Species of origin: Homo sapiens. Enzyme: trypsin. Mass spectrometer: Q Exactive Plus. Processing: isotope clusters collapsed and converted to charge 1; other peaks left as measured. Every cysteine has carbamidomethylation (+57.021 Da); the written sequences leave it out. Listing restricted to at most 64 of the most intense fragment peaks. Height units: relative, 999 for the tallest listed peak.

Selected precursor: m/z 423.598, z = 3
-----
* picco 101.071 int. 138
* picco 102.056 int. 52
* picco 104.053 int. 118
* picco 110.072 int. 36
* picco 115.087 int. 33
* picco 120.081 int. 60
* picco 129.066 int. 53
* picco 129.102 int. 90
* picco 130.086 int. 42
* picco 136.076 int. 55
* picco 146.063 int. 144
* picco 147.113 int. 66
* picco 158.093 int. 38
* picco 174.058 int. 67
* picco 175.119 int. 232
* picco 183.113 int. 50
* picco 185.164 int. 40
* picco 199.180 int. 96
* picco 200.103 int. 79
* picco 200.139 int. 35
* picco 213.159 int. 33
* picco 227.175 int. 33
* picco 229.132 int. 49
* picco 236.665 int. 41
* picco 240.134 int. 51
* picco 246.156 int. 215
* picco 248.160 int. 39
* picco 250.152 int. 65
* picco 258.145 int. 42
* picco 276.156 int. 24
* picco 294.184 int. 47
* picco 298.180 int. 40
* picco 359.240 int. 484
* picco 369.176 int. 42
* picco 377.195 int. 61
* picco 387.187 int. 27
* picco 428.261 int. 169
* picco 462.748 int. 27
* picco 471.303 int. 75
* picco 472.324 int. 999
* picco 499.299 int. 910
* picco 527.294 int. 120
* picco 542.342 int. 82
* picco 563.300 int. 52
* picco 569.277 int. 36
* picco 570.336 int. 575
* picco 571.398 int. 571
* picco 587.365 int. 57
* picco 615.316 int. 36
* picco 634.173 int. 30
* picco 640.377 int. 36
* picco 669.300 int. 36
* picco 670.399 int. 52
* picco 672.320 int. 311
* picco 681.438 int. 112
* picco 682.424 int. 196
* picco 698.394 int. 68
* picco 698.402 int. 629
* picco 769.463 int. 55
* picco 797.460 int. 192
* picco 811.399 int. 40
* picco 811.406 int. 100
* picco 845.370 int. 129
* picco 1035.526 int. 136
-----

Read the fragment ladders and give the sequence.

With a charge of 3+, the precursor at m/z 423.598 amounts to 1267.772 Da as a neutral molecule.

The y-ion series, read from the C-terminus, with a start of 19.018 (water plus a proton):
y1 175.119: +156.101 = R
y2 246.156: +71.037 = A
y3 359.240: +113.084 = L/I
y4 472.324: +113.084 = L/I
y5 571.398: +99.074 = V
What is left from the last y ion to MH+: 697.38 = a gap, left open

The b series goes from the N-terminus, and its starting value is a proton (1.007):
b? 428.261: +427.254 = a gap, left open
b? 499.299: +71.038 = A
b? 570.336: +71.037 = A
b? 698.394: +128.058 = Q
b? 797.460: +99.066 = V

Together the steps give <gap 427.254>AAQVLLAR, with each open stretch written as its mass. Any L could be I.

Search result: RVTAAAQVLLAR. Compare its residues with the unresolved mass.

RVTA weighs 427.254, for the gap of 427.254.
Total: 1267.772 Da calculated, 1267.772 Da from the precursor.

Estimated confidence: very strong
Identified fragments:
101.071 → imm. Q
120.081 → b2-NH3^2
158.093 → y1-NH3
175.119 → y1
185.164 → internal VL-CO
199.180 → internal LL-CO
200.103 → internal AQ
213.159 → internal VL
227.175 → internal LL
229.132 → y2-NH3
236.665 → y4^2
246.156 → y2
250.152 → b5^2
359.240 → y3
428.261 → b4
471.303 → a5
472.324 → y4
499.299 → b5
542.342 → a6
570.336 → b6
571.398 → y5
670.399 → a7
682.424 → y6-NH3
698.394 → b7
769.463 → a8
797.460 → b8